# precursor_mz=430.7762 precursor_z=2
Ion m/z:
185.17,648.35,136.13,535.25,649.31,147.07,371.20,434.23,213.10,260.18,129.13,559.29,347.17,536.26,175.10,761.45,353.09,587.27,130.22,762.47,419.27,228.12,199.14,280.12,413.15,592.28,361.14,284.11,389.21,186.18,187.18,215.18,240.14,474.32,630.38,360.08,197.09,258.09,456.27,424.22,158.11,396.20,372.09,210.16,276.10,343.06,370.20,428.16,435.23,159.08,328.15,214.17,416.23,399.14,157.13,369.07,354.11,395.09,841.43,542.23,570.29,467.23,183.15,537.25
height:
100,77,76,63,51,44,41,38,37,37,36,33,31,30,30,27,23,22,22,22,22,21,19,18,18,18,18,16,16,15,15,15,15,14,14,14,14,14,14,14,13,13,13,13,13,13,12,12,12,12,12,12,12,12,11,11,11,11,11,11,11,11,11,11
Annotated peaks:
ion	m/z
y1-H2O+	129.13
y1+	147.07
a2+	185.17
b2+	213.10
y2+	260.18
y3+	347.17
y4-H2O+	416.23
y4+	434.23
y4+ 13C	435.23
y5+	535.25
y5+ 13C	536.26
y6-H2O+	630.38
y6+	648.35
y7+	761.45
Peptide matches:
1. VLLTSSLK 0.99
Mods: none | Mass error: -0.0 ppm | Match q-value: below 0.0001 | Species: Trichodesmium erythraeum | Neutral mass: 859.538 Da

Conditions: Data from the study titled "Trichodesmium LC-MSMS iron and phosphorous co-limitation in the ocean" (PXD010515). The material is from Trichodesmium erythraeum IMS101. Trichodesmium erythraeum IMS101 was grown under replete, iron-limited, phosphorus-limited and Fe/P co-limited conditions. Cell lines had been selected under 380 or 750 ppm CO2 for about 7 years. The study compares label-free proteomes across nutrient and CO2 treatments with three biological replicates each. Sample details: strain: IMS101. The digest was prepared with trypsin. The instrument was Orbitrap Fusion. Low-resolution MS/MS; allow 0.5 m/z on fragment masses.